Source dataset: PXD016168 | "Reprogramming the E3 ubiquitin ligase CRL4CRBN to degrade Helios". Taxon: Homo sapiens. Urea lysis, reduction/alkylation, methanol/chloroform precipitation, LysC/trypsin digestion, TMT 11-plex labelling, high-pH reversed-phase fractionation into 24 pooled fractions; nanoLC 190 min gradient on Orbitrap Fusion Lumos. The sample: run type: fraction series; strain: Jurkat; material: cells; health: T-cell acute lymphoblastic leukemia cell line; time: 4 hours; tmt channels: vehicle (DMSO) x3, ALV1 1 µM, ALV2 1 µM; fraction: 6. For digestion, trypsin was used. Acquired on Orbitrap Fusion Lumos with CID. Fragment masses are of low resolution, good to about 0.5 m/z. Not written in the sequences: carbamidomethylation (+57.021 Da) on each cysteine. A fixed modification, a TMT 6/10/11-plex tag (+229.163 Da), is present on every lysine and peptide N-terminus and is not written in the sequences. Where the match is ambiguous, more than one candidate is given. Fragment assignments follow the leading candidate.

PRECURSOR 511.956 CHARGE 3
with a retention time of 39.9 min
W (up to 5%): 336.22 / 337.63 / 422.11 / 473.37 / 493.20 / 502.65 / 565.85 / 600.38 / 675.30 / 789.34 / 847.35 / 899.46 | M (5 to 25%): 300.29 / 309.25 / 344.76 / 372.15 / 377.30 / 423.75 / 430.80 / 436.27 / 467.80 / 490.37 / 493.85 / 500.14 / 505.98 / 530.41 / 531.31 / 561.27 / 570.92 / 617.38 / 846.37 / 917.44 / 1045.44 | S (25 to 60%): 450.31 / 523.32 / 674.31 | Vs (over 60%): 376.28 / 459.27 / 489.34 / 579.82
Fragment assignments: {"y1+ +K": 376.28, "y2+ +L": 489.34, "y3+ +Q": 617.38, "y3++": 309.25, "y4++ +A": 344.76, "y5+ +T": 789.34, "b5+": 846.37, "b5++": 423.75, "b6+ +A": 917.44, "b7+ +Q": 1045.44, "b7++": 523.32, "b8++ +L": 579.82, "y3-NH3+": 600.38, "b6-H2O+": 899.46, "b6-H2O++": 450.31, "b8-H2O++": 570.92, "a2+ or b6++": 459.27, "p-H2O+++": 505.98, "y1+ iso1": 377.30, "y2+ iso1": 490.37, "b5+ iso1": 847.35}
Peptide: QEEETAQLK
Certainty: confident, 99%
Mods: only the fixed ones | Calculated monoisotopic mass: 1532.8452 Da | Share of listed intensity explained: 79% | Protein match: Rab GTPase-activating protein 1-like, isoform 10 (RABGAP1L, B7ZAP0) | Neutral mass: 1532.846 Da